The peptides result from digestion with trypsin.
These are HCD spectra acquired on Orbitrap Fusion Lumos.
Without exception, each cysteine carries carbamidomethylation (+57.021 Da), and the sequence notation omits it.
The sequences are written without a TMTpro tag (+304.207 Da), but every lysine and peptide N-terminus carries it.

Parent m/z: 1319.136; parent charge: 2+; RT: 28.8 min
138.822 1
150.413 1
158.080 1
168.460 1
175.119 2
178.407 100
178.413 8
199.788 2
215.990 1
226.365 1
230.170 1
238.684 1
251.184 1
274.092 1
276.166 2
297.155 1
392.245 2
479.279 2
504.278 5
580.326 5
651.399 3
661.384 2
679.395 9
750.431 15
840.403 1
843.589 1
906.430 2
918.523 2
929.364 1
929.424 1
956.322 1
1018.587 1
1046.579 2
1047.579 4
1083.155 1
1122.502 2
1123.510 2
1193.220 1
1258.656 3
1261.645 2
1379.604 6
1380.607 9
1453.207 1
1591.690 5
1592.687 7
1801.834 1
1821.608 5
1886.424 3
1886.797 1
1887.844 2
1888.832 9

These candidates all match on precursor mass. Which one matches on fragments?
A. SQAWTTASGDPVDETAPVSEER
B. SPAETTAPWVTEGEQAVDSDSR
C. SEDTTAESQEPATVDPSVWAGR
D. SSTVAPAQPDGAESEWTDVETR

Chosen: D (SSTVAPAQPDGAESEWTDVETR). Matching b and y ions: 3 for A, 3 for B, 3 for C and 17 for D.

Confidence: 99%
Labelled peaks: {"175.119": "y_1", "276.166": "y_2", "297.155": "internal PAQ", "392.245": "b_1", "479.279": "b_2", "504.278": "y_4", "580.326": "b_3", "651.399": "a_4", "661.384": "b_4-H2O", "679.395": "b_4", "750.431": "b_5", "906.430": "y_7", "918.523": "b_7", "1018.587": "a_8", "1046.579": "b_8", "1122.502": "y_9", "1123.510": "y_21^2", "1258.656": "b_10", "1379.604": "y_12", "1380.607": "y_12+i", "1591.690": "y_14", "1592.687": "y_14+i", "1887.844": "y_17"}